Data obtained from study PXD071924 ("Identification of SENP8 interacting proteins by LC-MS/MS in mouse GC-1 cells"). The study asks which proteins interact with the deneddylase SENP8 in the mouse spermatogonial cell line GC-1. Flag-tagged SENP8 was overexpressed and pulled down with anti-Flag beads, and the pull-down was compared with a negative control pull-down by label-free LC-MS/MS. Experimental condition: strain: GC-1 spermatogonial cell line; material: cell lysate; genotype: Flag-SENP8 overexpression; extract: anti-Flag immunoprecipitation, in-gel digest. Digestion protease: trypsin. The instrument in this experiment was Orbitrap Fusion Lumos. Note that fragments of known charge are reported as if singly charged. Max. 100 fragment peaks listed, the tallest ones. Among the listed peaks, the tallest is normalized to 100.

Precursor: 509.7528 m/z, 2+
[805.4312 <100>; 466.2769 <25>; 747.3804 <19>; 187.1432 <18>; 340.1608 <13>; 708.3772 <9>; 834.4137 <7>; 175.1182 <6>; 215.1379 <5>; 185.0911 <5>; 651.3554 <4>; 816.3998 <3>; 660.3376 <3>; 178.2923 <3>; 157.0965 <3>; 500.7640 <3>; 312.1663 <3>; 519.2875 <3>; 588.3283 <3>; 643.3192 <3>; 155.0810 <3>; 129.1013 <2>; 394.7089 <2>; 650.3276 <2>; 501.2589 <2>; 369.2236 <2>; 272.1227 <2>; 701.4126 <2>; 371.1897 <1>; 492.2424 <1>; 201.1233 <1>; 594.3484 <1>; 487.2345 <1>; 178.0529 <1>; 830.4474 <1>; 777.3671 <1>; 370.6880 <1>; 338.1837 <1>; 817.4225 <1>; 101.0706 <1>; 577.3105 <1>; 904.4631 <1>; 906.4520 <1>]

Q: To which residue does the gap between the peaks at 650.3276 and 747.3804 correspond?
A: That is a gap of 97.0528, so it matches proline (P) (residue mass 97.0528).

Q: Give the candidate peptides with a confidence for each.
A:
1) SPSPMGTSVR: 99%

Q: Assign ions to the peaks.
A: {"157.0965": "a(2)", "175.1182": "y(1)", "185.0911": "b(2)", "272.1227": "b(3)", "519.2875": "y(5)", "650.3276": "y(6)", "747.3804": "y(7)", "816.3998": "y(8)-H2O", "834.4137": "y(8)"}